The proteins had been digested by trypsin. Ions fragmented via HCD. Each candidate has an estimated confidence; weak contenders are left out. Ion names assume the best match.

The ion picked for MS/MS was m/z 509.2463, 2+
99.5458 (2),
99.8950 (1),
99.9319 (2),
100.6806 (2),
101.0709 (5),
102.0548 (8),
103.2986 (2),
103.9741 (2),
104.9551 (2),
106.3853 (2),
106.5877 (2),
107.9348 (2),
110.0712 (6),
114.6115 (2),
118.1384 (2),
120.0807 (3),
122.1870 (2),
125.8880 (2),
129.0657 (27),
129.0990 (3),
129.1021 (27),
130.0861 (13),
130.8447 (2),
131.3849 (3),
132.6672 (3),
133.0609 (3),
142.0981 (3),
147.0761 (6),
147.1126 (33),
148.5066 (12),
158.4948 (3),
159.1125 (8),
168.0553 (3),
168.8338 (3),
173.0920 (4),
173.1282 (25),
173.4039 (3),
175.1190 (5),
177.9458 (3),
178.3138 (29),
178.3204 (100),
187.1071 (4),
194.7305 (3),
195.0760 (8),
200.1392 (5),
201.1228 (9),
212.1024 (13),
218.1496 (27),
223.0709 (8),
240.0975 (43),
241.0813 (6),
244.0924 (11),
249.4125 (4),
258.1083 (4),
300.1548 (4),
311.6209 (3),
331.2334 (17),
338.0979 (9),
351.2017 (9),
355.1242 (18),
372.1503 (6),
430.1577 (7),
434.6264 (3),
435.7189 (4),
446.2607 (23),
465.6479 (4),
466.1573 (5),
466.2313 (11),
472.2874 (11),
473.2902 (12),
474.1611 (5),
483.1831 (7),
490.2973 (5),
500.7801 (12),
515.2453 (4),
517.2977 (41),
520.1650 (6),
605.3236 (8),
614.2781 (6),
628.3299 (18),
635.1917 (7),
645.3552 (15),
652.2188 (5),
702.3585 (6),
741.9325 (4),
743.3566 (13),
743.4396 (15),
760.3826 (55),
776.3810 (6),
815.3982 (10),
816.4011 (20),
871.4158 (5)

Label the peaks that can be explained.
147.1126 y1 +K; 218.1496 y2 +A; 331.2334 y3 +L; 446.2607 y4 +D; 517.2977 y5 +A; 645.3552 y6 +Q; 760.3826 y7 +D; 258.1083 b2 +EQ; 129.1021 y1-H2O; 130.0861 y1-NH3; 200.1392 y2-H2O; 201.1228 y2-NH3; 628.3299 y6-NH3; 743.3566 y7-NH3; 871.4158 y8-NH3; 435.7189 y8-H2O++; 240.0975 b2-H2O; 241.0813 b2-NH3; 355.1242 b3-H2O; 483.1831 b4-H2O; 102.0548 a1; 300.1548 internal ADL; 372.1503 internal QDQ; 430.1577 internal DQAD; 101.0709 Imm-Q

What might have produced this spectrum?
EQDQADLAK [very strong]

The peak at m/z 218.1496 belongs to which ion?
m/z 218.1496: y2, the last 2 residues (AK), charge 1+.

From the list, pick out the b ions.
b2.

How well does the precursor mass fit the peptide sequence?
Expected m/z 509.2460; deviation +0.6 ppm.